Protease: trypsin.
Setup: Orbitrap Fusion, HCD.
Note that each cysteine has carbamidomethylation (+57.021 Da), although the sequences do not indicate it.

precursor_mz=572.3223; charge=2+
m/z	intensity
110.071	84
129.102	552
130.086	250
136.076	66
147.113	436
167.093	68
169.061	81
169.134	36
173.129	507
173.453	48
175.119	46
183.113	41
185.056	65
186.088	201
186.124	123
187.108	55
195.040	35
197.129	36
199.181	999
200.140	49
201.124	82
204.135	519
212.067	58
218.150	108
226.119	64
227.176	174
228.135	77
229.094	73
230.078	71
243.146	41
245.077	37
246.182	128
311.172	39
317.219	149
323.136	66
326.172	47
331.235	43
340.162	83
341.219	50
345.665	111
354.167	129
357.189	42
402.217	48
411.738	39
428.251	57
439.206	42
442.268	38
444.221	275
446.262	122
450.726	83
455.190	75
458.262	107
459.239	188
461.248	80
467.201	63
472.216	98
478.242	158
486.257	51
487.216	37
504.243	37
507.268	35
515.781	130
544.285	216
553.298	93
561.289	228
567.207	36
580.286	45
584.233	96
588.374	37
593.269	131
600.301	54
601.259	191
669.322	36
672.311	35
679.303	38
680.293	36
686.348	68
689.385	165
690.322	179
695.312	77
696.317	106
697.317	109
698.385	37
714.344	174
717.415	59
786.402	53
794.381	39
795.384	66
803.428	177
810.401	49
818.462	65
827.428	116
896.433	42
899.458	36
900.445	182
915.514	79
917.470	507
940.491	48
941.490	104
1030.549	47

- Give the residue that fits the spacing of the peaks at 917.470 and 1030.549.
  The separation is 113.079, consistent with leucine or isoleucine (L/I) at residue mass 113.084.

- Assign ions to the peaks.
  {"y1-H2O": 129.102, "y1-NH3": 130.086, "y1": 147.113, "y2-H2O": 186.124, "y2-NH3": 187.108, "a2": 199.181, "int(IN-CO)": 200.140, "y2": 204.135, "b2": 227.176, "int(IN)": 228.135, "int(NN)": 229.094, "int(NK)": 243.146, "int(DE)": 245.077, "y3": 317.219, "b3": 341.219, "int(NNK)": 357.189, "y7++": 402.217, "y4-H2O": 428.251, "y4": 446.262, "y8-NH3++": 450.726, "y8++": 459.239, "int(NNKD)": 472.216, "int(KDEI)": 486.257, "int(NKDE)": 487.216, "y9-NH3++": 507.268, "y9++": 515.781, "y5": 561.289, "y6": 689.385, "b6": 698.385, "y7-NH3": 786.402, "y7": 803.428, "b7-NH3": 810.401, "b7": 827.428, "y8-H2O": 899.458, "y8-NH3": 900.445, "y8": 917.470, "y9": 1030.549}

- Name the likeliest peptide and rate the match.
  LINNKDEIGK
Probability: 99%